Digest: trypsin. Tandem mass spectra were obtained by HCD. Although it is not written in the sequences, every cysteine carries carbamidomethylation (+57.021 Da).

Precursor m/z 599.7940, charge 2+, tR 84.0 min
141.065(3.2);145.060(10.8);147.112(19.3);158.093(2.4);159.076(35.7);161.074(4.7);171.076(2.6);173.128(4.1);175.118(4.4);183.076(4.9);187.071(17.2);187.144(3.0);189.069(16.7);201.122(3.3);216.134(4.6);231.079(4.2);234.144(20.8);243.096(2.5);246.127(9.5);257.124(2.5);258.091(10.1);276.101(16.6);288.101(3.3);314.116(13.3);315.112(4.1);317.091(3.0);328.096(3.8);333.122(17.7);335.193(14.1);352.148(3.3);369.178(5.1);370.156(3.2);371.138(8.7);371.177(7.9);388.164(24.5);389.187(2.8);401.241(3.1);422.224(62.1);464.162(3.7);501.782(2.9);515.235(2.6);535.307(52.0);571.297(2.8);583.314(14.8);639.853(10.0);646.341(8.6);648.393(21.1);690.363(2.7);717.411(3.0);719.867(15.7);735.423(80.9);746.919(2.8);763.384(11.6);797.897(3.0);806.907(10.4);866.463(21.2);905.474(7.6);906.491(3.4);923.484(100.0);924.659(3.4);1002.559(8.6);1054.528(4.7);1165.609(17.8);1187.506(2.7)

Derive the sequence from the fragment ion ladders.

The precursor, m/z 599.7940 with charge state 2+, has neutral mass 1197.573 Da.

We read the y series from the C-terminus, starting from water plus a proton (19.018):
y1 147.112: +128.094 = K
y2 234.144: +87.032 = S
y3 335.193: +101.049 = T
y4 422.224: +87.031 = S
y5 535.307: +113.083 = L/I
y6 648.393: +113.086 = L/I
y7 735.423: +87.030 = S
y8 866.463: +131.040 = M
y9 923.484: +57.021 = G
y10 1054.528: +131.044 = M
Delta mass, final y ion to intact peptide (MH+): 144.05 = a gap that could be G + S

In the b series, reading runs from the N-terminus and begins at a proton (1.007):
b2 145.060: +144.053 = a gap that could be G + S
b3 276.101: +131.041 = M
b4 333.122: +57.021 = G
b5 464.162: +131.040 = M

Combined: [144.053 Da]MGMSLLSTSK. These steps give only the mass of each gap. L = Leu or Ile.

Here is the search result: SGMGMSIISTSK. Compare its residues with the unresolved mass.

144.053 Da is SG, whose residues add up to 144.053.
Peptide mass: 1197.573 Da (calculated).

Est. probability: 0.99
Assigned peaks:
b2 145.06
y1 147.11
int. GM-CO 161.07
int. SI-CO 173.13
int. GM 189.07
int. SI 201.12
y2-H2O 216.13
y2 234.14
b3-H2O 258.09
b3 276.10
b4-H2O 315.11
b4 333.12
y3 335.19
int. GMSI 389.19
int. SIIS 401.24
y4 422.22
b5 464.16
y5 535.31
y6 648.39
y7-H2O 717.41
y7 735.42
y8 866.46
y9-H2O 905.47
y9 923.48
y10 1054.53